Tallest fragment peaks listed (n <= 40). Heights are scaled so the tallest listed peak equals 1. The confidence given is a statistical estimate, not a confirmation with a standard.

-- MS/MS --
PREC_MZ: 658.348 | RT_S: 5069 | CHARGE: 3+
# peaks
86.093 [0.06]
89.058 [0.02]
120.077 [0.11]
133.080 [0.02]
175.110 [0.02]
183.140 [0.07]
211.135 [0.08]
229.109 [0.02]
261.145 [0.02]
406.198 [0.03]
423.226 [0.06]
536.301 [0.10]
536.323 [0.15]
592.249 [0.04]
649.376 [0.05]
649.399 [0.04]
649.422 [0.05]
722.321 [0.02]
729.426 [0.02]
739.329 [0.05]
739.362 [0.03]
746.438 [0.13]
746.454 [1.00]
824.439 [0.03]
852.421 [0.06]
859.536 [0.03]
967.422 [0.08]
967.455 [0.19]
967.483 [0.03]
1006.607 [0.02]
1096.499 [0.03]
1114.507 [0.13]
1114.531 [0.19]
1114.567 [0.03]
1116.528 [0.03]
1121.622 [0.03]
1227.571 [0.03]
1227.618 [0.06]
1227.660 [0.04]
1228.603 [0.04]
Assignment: KGENYFLDFIPIIFTR (prob. 0.90)
Modifications: none
Matched intensity: 60%
Protein match: M23 family metallopeptidase (HGK51_02445, A0ABD7CC32)
Taxon: Helicobacter pylori
Order taken from the database: K1-F6, I13-R16
Explained peaks: 86.093 is immonium L/I; 536.323 is y4+; 649.399 is y5+; 722.321 is b6-NH3+; 729.426 is y6-NH3+; 739.329 is b6+; 746.454 is y6+; 852.421 is b7+; 859.536 is y7+; 967.455 is b8+; 1006.607 is y8+; 1096.499 is b9-H2O+; 1114.531 is b9+; 1121.622 is y9+; 1227.618 is b10+

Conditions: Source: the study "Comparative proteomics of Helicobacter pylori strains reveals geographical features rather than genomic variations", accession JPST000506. Conditions of this sample: organism: Helicobacter pylori. The peptides come from proteins digested with trypsin.